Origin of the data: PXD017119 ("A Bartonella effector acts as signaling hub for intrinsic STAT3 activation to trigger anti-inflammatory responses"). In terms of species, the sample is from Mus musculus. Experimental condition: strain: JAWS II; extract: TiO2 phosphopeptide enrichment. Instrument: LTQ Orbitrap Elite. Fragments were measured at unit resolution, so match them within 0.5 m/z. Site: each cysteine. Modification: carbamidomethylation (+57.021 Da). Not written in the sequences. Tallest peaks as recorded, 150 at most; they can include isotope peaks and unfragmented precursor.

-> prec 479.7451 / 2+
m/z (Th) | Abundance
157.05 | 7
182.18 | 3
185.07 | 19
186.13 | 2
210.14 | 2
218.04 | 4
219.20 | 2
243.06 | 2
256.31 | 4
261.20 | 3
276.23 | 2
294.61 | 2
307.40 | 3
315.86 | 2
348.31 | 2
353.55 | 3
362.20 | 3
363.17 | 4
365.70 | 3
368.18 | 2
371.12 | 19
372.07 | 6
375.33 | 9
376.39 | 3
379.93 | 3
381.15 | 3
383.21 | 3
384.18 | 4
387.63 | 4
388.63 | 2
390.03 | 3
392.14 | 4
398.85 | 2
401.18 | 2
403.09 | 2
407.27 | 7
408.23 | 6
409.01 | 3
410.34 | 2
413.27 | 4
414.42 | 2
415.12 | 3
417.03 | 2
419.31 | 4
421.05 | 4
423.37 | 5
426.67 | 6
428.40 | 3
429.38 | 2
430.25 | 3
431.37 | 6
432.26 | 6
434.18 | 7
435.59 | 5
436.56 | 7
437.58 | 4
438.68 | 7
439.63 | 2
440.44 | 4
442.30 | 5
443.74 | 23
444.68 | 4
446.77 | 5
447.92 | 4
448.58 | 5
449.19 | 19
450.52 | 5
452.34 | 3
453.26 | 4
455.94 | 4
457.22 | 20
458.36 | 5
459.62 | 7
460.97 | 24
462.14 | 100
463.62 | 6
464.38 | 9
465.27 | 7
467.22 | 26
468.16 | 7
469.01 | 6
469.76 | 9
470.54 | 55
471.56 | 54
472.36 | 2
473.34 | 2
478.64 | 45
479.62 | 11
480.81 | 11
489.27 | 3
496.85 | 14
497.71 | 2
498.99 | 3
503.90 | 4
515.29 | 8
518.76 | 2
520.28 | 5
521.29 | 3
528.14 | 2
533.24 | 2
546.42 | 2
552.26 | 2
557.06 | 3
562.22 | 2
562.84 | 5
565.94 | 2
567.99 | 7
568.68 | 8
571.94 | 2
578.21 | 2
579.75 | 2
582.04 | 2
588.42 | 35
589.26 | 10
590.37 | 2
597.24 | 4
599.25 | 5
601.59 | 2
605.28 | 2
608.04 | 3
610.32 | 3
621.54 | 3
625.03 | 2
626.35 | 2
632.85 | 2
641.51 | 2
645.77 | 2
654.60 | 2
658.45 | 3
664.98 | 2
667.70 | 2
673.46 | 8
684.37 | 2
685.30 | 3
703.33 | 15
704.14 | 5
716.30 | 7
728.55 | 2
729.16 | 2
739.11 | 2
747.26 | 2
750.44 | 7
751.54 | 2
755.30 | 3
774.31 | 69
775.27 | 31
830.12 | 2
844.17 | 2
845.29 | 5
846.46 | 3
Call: LAAHPT(ph)LR (75%) or ALAPHLT(ph)R (15%)
The evidence is split between these peptides.
Precursor neutral mass: 957.476 Da
Ions assigned (top candidate): 774.31 y(6); 470.54 parent-H2O++; 775.27 y(6) isotope; 185.07 b(2); 371.12 y(3)-H3PO4; 703.33 y(5); 375.33 b(4)-H2O; 372.07 y(3)-H3PO4 isotope; 704.14 y(5) isotope; 376.39 b(4)-H2O isotope; 605.28 y(5)-H3PO4